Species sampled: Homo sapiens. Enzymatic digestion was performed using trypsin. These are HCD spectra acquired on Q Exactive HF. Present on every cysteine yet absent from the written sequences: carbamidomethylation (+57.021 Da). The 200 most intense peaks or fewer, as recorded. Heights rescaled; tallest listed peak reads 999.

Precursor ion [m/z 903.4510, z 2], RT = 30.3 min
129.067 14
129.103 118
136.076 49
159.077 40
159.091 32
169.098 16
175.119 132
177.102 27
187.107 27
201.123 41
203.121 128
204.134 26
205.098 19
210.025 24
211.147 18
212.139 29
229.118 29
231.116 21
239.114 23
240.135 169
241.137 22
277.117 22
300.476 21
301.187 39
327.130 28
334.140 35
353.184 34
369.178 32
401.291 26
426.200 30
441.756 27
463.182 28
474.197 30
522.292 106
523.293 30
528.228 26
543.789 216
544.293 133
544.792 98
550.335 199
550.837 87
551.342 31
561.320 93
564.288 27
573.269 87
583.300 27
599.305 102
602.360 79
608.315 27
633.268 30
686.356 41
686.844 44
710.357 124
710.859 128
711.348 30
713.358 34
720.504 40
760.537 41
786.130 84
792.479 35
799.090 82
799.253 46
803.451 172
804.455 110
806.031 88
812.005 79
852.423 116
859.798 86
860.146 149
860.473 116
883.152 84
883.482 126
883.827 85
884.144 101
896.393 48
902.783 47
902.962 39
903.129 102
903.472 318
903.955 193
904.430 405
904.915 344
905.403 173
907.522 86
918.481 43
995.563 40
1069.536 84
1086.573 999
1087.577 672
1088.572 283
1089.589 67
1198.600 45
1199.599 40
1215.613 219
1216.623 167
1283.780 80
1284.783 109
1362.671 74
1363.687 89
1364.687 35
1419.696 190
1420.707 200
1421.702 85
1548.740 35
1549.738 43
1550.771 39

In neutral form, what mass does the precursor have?
Subtract 1.00728 from the m/z and multiply the result by 2: 1804.887 Da.

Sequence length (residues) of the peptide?
16 residues.

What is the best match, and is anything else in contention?
GTVEGFEPADNKCLLR (very high)

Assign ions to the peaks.
- b2, 159.077
- internal PA, 169.098
- y1, 175.119
- internal GF-28, 177.102
- internal TV, 201.123
- internal GF, 205.098
- internal VE, 229.118
- b3-18, 240.135
- b3-18+i, 241.137
- internal FE, 277.117
- internal EGF, 334.140
- b4-18, 369.178
- y3, 401.291
- b5-18, 426.200
- internal EGFE, 463.182
- y9(2+), 543.789
- y9(2+)+i, 544.293
- y9(2+)+2i, 544.792
- y4, 561.320
- b6-18, 573.269
- y10-18(2+), 599.305
- y10(2+), 608.315
- y12(2+), 710.357
- y12(2+)+i, 710.859
- y6, 803.451
- y6+i, 804.455
- y7, 918.481
- y9-17, 1069.536
- y9, 1086.573
- y9+i, 1087.577
- y9+2i, 1088.572
- y10-17, 1198.600
- y10-17+i, 1199.599
- y10, 1215.613
- y10+i, 1216.623
- y11, 1362.671
- y12, 1419.696
- y12+i, 1420.707
- y12+2i, 1421.702
- y13, 1548.740
- y13+i, 1549.738

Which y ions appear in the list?
y1, y3, y4, y6, y7, y9, y10, y11, y12 and y13.